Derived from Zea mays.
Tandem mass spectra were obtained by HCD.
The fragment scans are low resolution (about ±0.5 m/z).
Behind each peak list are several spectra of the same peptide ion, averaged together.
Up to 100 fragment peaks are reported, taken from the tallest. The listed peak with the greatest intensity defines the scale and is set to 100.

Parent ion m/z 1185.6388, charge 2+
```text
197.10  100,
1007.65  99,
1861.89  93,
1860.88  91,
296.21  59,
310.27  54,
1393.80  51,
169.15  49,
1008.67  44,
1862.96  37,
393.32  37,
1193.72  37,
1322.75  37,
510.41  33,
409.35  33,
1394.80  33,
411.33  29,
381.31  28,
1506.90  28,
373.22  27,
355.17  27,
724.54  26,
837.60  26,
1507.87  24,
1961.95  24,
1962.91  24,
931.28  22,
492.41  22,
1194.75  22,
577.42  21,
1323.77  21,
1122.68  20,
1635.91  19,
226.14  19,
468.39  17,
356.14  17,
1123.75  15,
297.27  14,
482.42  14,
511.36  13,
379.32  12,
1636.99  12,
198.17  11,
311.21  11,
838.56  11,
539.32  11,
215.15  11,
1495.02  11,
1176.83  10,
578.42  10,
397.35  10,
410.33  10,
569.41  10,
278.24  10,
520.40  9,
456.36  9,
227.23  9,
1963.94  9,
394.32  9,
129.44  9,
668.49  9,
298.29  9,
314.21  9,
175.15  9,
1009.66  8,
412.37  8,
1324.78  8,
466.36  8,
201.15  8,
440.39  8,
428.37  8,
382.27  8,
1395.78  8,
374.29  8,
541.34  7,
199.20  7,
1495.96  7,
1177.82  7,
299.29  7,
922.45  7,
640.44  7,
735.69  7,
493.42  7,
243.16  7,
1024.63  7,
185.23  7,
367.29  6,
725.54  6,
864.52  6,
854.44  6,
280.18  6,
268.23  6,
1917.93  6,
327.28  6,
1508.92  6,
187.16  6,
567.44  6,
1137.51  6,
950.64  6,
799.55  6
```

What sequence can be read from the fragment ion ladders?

The neutral mass calculated from the precursor m/z 1185.6388 and charge 2+ is 2369.263 Da.

The y series is read from the C-terminus and starts from water plus a proton (19.018):
y1 175.15: +156.13 = R
y3 373.22: +198.07 = a gap that may be P + T, or V + V (this step gives no order)
y4 520.40: +147.18 = F
y5 577.42: +57.02 = G
y6 724.54: +147.12 = F
y7 837.60: +113.06 = L/I
y8 950.64: +113.04 = L/I
y9 1007.65: +57.01 = G
y10 1122.68: +115.03 = D
y11 1193.72: +71.04 = A
y12 1322.75: +129.03 = E
y13 1393.80: +71.05 = A
y14 1506.90: +113.10 = L/I
y15 1635.91: +129.01 = E
y17 1860.88: +224.97 = a gap that may be K/Q + P (this step gives no order)
y18 1961.95: +101.07 = T
Beyond the last y ion, up to the whole peptide (MH+): 408.32 = residues not identified by this step

From a start of one proton (1.007), the b ions read from the N-terminal end:
b2 197.10: +196.09 = a gap that may be P + V (this step gives no order)
b3 296.21: +99.11 = V
b4 409.35: +113.14 = L/I
b5 510.41: +101.06 = T
b7 735.69: +225.28 = a gap that may be K/Q + P (this step gives no order)
b8 864.52: +128.83 = E

Combined: {196.09}VLT{225.28}ELAEADGLLFGF{198.07}R. These steps give only the mass of each gap. Any L could be I.

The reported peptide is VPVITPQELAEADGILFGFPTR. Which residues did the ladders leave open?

196.09: VP, 196.121 by calculation
225.28: PQ, 225.111 by calculation
198.07: PT, 198.100 by calculation
Calculated mass 2369.263 Da; observed 2369.263 Da.

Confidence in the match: firm, 99%
Assigned peaks: y1 +R (175.15), y3 +PT (373.22), y4 +F (520.40), y5 +G (577.42), y6 +F (724.54), y7 +L (837.60), y8 +I (950.64), y9 +G (1007.65), y10 +D (1122.68), y11 +A (1193.72), y12 +E (1322.75), y13 +A (1393.80), y14 +L (1506.90), y15 +E (1635.91), y17 +PQ (1860.88), y17^2 (931.28), y18 +T (1961.95), b2 +VP (197.10), b3 +V (296.21), b4 +I (409.35), b5 +T (510.41), b7 +PQ (735.69), b8 +E (864.52), b3-18 (278.24), b5-18 (492.41), a2 (169.15), a3 (268.23), a4 (381.31), a5 (482.42), precursor-18^2 (1176.83), y3 M+1 (374.29), b4 M+1 (410.33), b5 M+1 (511.36), y5 M+1 (578.42), y6 M+1 (725.54), y7 M+1 (838.56), y9 M+1 (1008.67), y10 M+1 (1123.75), y11 M+1 (1194.75), y12 M+1 (1323.77), y13 M+1 (1394.80), y14 M+1 (1507.87), y15 M+1 (1636.99), y17 M+1 (1861.89), y18 M+1 (1962.91)